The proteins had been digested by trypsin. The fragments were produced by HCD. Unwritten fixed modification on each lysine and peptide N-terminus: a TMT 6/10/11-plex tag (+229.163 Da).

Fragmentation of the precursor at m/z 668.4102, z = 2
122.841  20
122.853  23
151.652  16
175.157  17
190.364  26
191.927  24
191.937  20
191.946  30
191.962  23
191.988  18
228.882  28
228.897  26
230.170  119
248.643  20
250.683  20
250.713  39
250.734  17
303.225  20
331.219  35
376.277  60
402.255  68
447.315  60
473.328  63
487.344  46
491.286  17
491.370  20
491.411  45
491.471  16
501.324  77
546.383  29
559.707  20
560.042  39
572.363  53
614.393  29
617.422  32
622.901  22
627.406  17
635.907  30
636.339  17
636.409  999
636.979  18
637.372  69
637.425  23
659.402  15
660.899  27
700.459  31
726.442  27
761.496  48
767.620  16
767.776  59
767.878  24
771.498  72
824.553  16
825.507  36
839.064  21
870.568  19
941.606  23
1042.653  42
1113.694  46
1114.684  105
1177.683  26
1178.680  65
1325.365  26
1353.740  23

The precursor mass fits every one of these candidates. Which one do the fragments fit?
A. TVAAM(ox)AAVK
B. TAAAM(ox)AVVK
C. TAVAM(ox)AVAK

(C)
Matches among the b and y ions: 6 for A, 3 for B and 8 for C.

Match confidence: 99%
Annotated peaks:
whole tag: 230.17
a1: 303.23
b1: 331.22
y1: 376.28
b2: 402.26
y2: 447.32
a3: 473.33
b3: 501.32
y3: 546.38
b4: 572.36
y4: 617.42
prec-CH4SO^2: 636.41
prec-H2O^2: 659.40
y5-CH4SO: 700.46
b6-CH4SO: 726.44
y6-CH4SO: 771.50
b7-CH4SO: 825.51
y7-CH4SO: 870.57
y8-CH4SO: 941.61